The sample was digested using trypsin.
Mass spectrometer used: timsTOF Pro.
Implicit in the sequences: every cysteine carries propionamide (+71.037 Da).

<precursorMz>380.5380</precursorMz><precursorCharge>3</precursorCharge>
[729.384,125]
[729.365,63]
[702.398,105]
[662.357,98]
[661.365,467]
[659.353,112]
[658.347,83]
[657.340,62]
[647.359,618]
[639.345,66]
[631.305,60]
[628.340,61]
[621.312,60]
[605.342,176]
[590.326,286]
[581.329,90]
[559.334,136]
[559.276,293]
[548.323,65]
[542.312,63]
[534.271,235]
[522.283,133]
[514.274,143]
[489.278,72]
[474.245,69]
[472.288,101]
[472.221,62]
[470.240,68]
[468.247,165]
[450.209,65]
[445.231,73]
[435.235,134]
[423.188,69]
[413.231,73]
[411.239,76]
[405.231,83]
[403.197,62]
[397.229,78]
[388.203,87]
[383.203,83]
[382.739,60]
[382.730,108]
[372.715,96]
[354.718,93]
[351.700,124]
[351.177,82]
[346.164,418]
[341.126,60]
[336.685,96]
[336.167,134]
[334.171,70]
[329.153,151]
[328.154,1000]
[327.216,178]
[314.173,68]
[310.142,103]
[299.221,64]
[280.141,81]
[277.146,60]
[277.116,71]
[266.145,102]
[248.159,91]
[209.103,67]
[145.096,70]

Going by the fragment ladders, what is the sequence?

Precursor (3+) at m/z 380.5380: neutral mass 1138.592 Da.

y series, C-terminal residue first, counted from water plus a proton (19.018):
y2 248.159: +229.141 = a gap consistent with K + T
y4 468.247: +220.088 = a gap consistent with G + Y
y5 581.329: +113.082 = L/I
Last y ion to MH+: 558.27 = a stretch that the mass alone does not identify

b series read N-terminus first; origin at a proton (1.007):
b2 209.103: +208.096 = a gap consistent with A + H
b3 346.164: +137.061 = H
b4 445.231: +99.067 = V
b5 559.276: +114.045 = N
b7 729.384: +170.108 = a gap consistent with A + V, or G + L/I
MH+ - H2O - last b ion: 392.20 = a stretch that the mass alone does not identify

Given the precursor mass, the b ion at 729.384 and the y ion at 468.247 break bonds that are 57.02 apart: G
Given the precursor mass, the b ion at 729.384 and the y ion at 248.159 break bonds that are 163.06 apart: Y

Sequence with mass gaps: (208.096 Da)HVNLGY(229.141 Da). L is written for L/I.

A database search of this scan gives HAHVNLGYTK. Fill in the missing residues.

HA accounts for the 208.096 gap (calc. 208.096).
TK accounts for the 229.141 gap (calc. 229.143).
Whole peptide: calculated 1138.588 Da, measured 1138.592.

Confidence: 0.99
Annotated peaks: 209.103 b2 | 248.159 y2 | 280.141 b5++ | 328.154 b3-H2O | 336.685 b6++ | 346.164 b3 | 351.177 int HVN | 445.231 b4 | 468.247 y4 | 559.276 b5 | 581.329 y5 | 729.384 b7